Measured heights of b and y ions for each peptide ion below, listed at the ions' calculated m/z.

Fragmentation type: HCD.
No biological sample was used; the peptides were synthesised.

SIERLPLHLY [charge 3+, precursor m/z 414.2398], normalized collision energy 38
182.081 (100) = y(1);
201.123 (52) = b(2);
243.637 (17) = b(4)^2+;
295.165 (68) = y(2);
432.224 (73) = y(3);
486.267 (92) = b(4);
520.798 (16) = y(8)^2+;
599.351 (21) = b(5);
642.361 (29) = y(5);
809.488 (61) = b(7)

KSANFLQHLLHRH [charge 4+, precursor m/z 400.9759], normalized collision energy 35
156.077 (96) = y(1);
156.593 (2) = y(2)^2+;
216.134 (8) = b(2);
225.122 (20) = y(3)^2+;
271.493 (7) = y(6)^3+;
281.664 (7) = y(4)^2+;
287.171 (20) = b(3);
312.178 (97) = y(2);
331.187 (1) = b(6)^2+;
338.206 (53) = y(5)^2+;
351.874 (2) = y(8)^3+;
395.216 (1) = b(7)^2+;
401.214 (41) = b(4);
406.736 (100) = y(6)^2+;
449.237 (95) = y(3);
470.765 (18) = y(7)^2+;
527.307 (27) = y(8)^2+;
548.283 (39) = b(5);
562.321 (100) = y(4);
600.841 (10) = y(9)^2+;
657.863 (9) = y(10)^2+;
661.367 (4) = b(6);
675.405 (92) = y(5);
693.381 (2) = y(11)^2+;
789.425 (2) = b(7);
812.464 (24) = y(6);
940.522 (6) = y(7);
1053.606 (1) = y(8)

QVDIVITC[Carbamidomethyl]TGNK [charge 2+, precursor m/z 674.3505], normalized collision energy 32
147.113 (9) = y(1);
228.134 (25) = b(2);
261.156 (7) = y(2);
318.177 (16) = y(3);
343.161 (27) = b(3);
419.225 (23) = y(4);
456.245 (12) = b(4);
555.314 (6) = b(5);
579.255 (31) = y(5);
680.303 (86) = y(6);
793.387 (100) = y(7);
892.456 (85) = y(8);
1005.540 (18) = y(9);
1120.567 (63) = y(10);
1219.635 (5) = y(11)

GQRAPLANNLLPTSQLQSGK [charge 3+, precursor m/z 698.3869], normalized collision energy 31
147.113 (16) = y(1);
186.087 (6) = b(2);
207.116 (4) = b(4)^2+;
291.166 (4) = y(3);
419.225 (6) = y(4);
461.746 (37) = b(9)^2+;
473.254 (30) = y(9)^2+;
510.278 (4) = b(5);
518.288 (32) = b(10)^2+;
529.796 (8) = y(10)^2+;
532.309 (5) = y(5);
574.830 (7) = b(11)^2+;
623.357 (8) = b(12)^2+;
623.362 (8) = b(6);
660.367 (6) = y(6);
694.399 (7) = b(7);
747.400 (18) = y(7);
808.442 (8) = b(8);
848.447 (10) = y(8);
922.485 (19) = b(9);
945.500 (100) = y(9);
945.513 (100) = b(18)^2+;
1035.569 (11) = b(10);
1058.584 (11) = y(10);
1148.653 (15) = b(11)

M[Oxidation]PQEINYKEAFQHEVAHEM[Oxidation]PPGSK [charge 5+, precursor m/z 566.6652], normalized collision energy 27
147.113 (30) = y(1);
243.140 (15) = y(5)^2+;
245.095 (27) = b(2);
373.154 (10) = b(3);
381.179 (20) = y(7)^2+;
388.219 (13) = y(4);
445.543 (48) = y(12)^3+;
449.708 (13) = y(8)^2+;
485.272 (82) = y(5);
502.197 (24) = b(4);
534.761 (60) = y(10)^2+;
537.252 (83) = y(14)^3+;
560.931 (51) = y(15)^3+;
575.266 (16) = b(9)^2+;
587.935 (16) = b(14)^3+;
599.282 (83) = y(11)^2+;
603.946 (51) = y(16)^3+;
610.784 (55) = b(10)^2+;
615.281 (100) = b(5);
632.307 (30) = y(6);
644.637 (13) = b(16)^3+;
646.644 (41) = y(17)^3+;
667.812 (95) = y(12)^2+;
684.319 (28) = b(11)^2+;
700.998 (24) = y(18)^3+;
729.324 (14) = b(6);
733.337 (27) = b(18)^3+;
748.348 (16) = b(12)^2+;
761.350 (44) = y(7);
776.707 (18) = y(20)^3+;
805.375 (20) = y(14)^2+;
905.415 (19) = y(16)^2+

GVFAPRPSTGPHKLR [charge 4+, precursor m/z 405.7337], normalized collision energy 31
157.097 (12) = b(2);
175.119 (10) = y(1);
277.182 (5) = y(4)^2+;
288.203 (5) = y(2);
304.166 (2) = b(3);
325.708 (9) = y(5)^2+;
354.219 (6) = y(6)^2+;
375.203 (1) = b(4);
383.560 (1) = y(10)^3+;
404.743 (2) = y(7)^2+;
415.911 (61) = y(11)^3+;
416.298 (16) = y(3);
439.590 (40) = y(12)^3+;
448.259 (1) = y(8)^2+;
482.605 (8) = b(14)^3+;
488.613 (100) = y(13)^3+;
496.785 (8) = y(9)^2+;
553.357 (11) = y(4);
574.836 (3) = y(10)^2+;
623.362 (95) = y(11)^2+;
628.357 (1) = b(6);
650.410 (4) = y(5);
658.881 (24) = y(12)^2+;
707.431 (3) = y(6);
808.479 (1) = y(7);
895.511 (1) = y(8);
992.564 (6) = y(9)

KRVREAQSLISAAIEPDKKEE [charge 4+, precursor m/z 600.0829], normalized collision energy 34
148.060 (11) = y(1);
267.150 (2) = y(4)^2+;
277.103 (1) = y(2);
285.203 (1) = b(2);
319.186 (1) = b(8)^3+;
335.211 (1) = b(5)^2+;
356.881 (2) = b(9)^3+;
370.730 (1) = b(6)^2+;
373.190 (32) = y(6)^2+;
394.575 (1) = b(10)^3+;
405.198 (8) = y(3);
406.207 (2) = y(11)^3+;
423.586 (3) = b(11)^3+;
434.759 (1) = b(7)^2+;
437.711 (2) = y(7)^2+;
447.265 (1) = b(12)^3+;
470.944 (1) = b(13)^3+;
478.275 (3) = b(8)^2+;
494.253 (2) = y(8)^2+;
529.772 (1) = y(9)^2+;
533.293 (9) = y(4);
534.817 (10) = b(9)^2+;
540.373 (1) = b(4);
565.290 (1) = y(10)^2+;
591.359 (8) = b(10)^2+;
608.806 (1) = y(11)^2+;
634.875 (13) = b(11)^2+;
648.320 (4) = y(5);
665.348 (1) = y(12)^2+;
670.394 (48) = b(12)^2+;
705.912 (100) = b(13)^2+;
707.743 (2) = b(19)^3+;
740.453 (1) = b(6);
745.373 (33) = y(6);
750.757 (2) = b(20)^3+;
762.454 (22) = b(14)^2+;
826.976 (15) = b(15)^2+;
874.415 (4) = y(7);
933.016 (1) = b(17)^2+;
987.499 (1) = y(8);
1058.536 (1) = y(9)

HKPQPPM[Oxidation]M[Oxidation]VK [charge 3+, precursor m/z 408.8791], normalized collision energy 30
147.113 (77) = y(1);
246.181 (12) = y(2);
266.161 (51) = b(2);
294.666 (79) = b(5)^2+;
319.156 (8) = y(5)^2+;
363.214 (11) = b(3);
367.682 (78) = y(6)^2+;
416.710 (12) = b(7)^2+;
490.228 (15) = b(8)^2+;
491.272 (52) = b(4);
637.305 (100) = y(5);
734.358 (61) = y(6)

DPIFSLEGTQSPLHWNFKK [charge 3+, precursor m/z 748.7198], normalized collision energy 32
147.113 (49) = y(1);
213.087 (87) = b(2);
275.208 (25) = y(2);
326.171 (100) = b(3);
422.276 (15) = y(3);
536.319 (22) = y(4);
721.881 (32) = y(12)^2+;
722.398 (74) = y(5);
786.402 (38) = y(13)^2+;
802.398 (13) = b(7);
842.944 (28) = y(14)^2+;
859.457 (31) = y(6);
886.460 (52) = y(15)^2+;
959.994 (74) = y(16)^2+;
1016.536 (20) = y(17)^2+;
1069.594 (46) = y(8);
1156.626 (33) = y(9);
1442.754 (16) = y(12)